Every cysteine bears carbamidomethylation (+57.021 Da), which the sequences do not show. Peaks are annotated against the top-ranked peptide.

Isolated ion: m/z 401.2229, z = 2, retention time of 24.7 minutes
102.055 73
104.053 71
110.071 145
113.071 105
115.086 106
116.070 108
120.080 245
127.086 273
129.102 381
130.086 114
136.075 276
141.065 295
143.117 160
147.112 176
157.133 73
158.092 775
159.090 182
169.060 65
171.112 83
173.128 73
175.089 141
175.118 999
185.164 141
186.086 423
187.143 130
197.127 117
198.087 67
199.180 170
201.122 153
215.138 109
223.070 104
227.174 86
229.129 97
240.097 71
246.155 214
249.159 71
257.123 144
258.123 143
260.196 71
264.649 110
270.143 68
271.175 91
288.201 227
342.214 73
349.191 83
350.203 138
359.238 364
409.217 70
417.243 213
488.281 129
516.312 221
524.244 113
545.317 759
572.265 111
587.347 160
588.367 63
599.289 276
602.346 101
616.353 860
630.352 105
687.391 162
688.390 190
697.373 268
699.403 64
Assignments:
175.118	y1 +R
246.155	y2 +A
359.238	y3 +L
545.317	y4 +W
616.353	y5 +A
687.391	y6 +A
186.086	b2 +NA
257.123	b3 +A
342.214	y3-NH3
264.649	y4-NH3 2+
169.060	b2-NH3
240.097	b3-NH3
158.092	a2
229.129	a3
258.123	internal AW
159.090	immonium W
Candidates, best first:
- NAAWLAR [99%]
Calculated monoisotopic mass: 800.4293 Da | Precursor error: +2.4 ppm | Bonds covered: 6 of 6 | Precursor neutral mass: 800.431 Da

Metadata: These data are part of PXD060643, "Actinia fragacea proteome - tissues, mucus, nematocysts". Species sampled: Actinia fragacea. Recorded for this sample: extract: SDT buffer protein extract, trypsin digest. The digestion used trypsin. Instrument: Q Exactive HF.